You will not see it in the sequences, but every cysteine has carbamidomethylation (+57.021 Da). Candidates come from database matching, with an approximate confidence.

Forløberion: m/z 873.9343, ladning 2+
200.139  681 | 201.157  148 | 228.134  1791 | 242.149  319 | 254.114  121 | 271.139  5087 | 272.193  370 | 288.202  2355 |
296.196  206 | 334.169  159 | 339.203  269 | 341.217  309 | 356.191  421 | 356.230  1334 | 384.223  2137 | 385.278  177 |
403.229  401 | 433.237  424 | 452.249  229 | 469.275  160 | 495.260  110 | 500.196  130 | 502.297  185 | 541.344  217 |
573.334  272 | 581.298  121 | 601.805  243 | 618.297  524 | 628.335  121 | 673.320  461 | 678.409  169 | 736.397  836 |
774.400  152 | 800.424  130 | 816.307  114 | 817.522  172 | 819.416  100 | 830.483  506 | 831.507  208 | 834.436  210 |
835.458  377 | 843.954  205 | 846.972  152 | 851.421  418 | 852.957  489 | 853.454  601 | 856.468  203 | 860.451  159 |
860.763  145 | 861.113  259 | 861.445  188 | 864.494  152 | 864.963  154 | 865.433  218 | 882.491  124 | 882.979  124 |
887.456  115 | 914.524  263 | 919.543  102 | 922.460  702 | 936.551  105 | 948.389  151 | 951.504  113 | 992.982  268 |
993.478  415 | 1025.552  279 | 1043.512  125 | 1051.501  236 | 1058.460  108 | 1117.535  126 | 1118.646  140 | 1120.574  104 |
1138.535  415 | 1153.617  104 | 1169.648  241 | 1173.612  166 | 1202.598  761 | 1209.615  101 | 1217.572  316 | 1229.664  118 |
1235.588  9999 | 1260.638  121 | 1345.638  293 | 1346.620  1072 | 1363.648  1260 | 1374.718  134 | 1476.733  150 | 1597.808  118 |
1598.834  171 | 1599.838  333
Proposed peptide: (carb)-LNIQPSEADYAVDIR
Est. probability: 99%
PTMs: carbamylation on the N-terminus
Precursor error: -2.5 ppm
Matched intensity: 71%
Bond coverage: 12 of 14
Source protein: UDP-glucose:glycoprotein glucosyltransferase 1 (UGGT1, Q9NYU2)
Residues: 440-454
Neutral mass: 1745.854 Da
Stretches of unproven order: L1-N2, I14-R15
Matched peaks:
288.202 y2 +IR
403.229 y3 +D
502.297 y4 +V
573.334 y5 +A
736.397 y6 +Y
851.421 y7 +D
922.460 y8 +A
1051.501 y9 +E
1138.535 y10 +S
1235.588 y11 +P
618.297 y11²⁺
1363.648 y12 +Q
1476.733 y13 +I
271.139 b2 +(carb)-LN
384.223 b3 +I
1217.572 y11-H2O
1345.638 y12-H2O
1346.620 y12-NH3
673.320 y12-H2O²⁺
254.114 b2-NH3
495.260 b4-NH3
356.230 a3
200.139 int NI-CO
228.134 int NI
242.149 int IQ
339.203 int IQP
356.191 int NIQ
500.196 int PSEAD

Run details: Biological source: Homo sapiens. Sample conditions: strain: BT-474; material: cultured breast cancer cells; extract: full proteome, hydrophilic strong anion exchange fractionation; fraction: 16. The enzyme used for digestion was trypsin. Fragment ions were generated by HCD.